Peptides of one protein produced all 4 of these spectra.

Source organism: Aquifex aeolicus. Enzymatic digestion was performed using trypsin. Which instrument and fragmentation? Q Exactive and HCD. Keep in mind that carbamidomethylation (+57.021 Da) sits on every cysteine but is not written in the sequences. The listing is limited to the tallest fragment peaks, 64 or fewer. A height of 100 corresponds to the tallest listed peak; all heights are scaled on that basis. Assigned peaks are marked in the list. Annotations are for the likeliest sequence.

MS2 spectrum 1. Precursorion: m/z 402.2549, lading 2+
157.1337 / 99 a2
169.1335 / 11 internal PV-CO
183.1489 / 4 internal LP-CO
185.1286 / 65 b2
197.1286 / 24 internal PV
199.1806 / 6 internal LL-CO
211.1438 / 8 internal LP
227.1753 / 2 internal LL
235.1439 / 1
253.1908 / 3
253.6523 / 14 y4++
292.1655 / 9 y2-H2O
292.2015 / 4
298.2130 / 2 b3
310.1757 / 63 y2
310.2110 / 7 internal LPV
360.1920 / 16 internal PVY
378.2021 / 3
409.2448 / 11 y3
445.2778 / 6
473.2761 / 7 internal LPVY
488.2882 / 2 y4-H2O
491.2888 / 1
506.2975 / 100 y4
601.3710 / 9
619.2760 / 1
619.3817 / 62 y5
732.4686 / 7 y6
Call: ALLPVYK, 99%

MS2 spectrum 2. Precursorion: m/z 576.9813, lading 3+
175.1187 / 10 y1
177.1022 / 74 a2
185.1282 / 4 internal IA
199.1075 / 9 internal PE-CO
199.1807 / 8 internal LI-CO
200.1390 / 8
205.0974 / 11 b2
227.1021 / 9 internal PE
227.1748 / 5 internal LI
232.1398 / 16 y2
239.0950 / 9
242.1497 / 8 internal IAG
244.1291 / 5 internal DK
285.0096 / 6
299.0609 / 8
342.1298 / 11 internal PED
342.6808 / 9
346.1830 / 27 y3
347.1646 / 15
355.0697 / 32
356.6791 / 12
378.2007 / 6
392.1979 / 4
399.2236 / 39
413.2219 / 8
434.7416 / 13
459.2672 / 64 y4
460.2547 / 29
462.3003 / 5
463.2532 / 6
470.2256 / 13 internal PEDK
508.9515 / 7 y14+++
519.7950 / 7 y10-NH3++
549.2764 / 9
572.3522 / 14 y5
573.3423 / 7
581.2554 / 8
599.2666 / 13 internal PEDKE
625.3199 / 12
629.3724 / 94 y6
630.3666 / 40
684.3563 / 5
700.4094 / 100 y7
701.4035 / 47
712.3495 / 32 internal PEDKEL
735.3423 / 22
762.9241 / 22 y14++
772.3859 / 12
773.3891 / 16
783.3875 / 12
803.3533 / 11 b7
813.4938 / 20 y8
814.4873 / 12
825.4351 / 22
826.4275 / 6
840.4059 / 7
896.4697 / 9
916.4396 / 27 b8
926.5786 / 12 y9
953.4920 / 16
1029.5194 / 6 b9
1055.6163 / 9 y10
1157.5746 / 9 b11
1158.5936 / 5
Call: GFPEDKELIAGIINGR, 99%

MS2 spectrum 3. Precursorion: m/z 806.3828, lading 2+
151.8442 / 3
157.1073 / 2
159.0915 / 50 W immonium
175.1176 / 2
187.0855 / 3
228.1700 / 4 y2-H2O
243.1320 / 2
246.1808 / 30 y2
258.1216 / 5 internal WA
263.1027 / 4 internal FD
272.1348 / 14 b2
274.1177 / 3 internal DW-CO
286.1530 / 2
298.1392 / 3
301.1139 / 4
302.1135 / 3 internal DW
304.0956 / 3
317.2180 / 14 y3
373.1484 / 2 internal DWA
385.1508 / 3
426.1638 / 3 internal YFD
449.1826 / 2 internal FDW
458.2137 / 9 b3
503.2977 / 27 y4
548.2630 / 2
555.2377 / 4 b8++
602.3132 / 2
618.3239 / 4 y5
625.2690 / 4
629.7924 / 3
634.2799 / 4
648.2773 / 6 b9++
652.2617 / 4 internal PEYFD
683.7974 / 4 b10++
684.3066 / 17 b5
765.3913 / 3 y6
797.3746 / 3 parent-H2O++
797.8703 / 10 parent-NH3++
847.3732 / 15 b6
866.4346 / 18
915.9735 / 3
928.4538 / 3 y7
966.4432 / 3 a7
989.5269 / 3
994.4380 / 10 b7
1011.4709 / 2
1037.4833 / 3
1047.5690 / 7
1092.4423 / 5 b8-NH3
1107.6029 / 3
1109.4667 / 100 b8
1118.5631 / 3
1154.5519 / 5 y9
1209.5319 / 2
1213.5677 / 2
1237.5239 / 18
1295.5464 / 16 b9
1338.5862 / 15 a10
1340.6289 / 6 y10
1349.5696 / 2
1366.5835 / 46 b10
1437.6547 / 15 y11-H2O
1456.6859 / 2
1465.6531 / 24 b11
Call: RDWPEYFDWAVK, 99%

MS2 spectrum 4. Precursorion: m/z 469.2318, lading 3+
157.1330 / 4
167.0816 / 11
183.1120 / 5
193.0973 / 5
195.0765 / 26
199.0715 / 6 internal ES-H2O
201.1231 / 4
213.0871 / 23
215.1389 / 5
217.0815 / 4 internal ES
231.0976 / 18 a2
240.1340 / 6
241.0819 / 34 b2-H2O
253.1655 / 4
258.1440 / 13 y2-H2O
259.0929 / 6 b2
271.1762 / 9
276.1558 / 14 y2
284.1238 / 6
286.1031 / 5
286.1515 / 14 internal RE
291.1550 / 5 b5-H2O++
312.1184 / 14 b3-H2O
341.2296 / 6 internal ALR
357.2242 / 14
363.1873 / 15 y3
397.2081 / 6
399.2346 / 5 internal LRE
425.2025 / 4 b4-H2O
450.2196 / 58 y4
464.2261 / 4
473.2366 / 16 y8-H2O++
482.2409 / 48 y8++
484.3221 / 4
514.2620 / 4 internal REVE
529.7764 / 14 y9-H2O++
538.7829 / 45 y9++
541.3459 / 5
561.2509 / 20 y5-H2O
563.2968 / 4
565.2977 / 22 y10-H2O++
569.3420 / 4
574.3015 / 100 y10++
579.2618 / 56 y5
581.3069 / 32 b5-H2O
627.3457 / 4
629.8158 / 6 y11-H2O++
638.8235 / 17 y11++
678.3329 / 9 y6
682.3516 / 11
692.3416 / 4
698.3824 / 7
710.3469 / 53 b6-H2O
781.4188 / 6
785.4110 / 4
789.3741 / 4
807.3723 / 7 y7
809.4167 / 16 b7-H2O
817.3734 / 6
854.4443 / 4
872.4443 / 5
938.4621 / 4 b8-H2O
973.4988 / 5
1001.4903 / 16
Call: EEALREVESSEK, 99%

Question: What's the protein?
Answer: 5-methyltetrahydropteroyltriglutamate--homocysteine methyltransferase (metE, O67606).

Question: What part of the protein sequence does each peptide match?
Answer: ALLPVYK (189-195), GFPEDKELIAGIINGR (283-298), EEALREVESSEK (372-383), RDWPEYFDWAVK (615-626).

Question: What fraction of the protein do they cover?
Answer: Of 761 residues, they cover 47 (6%).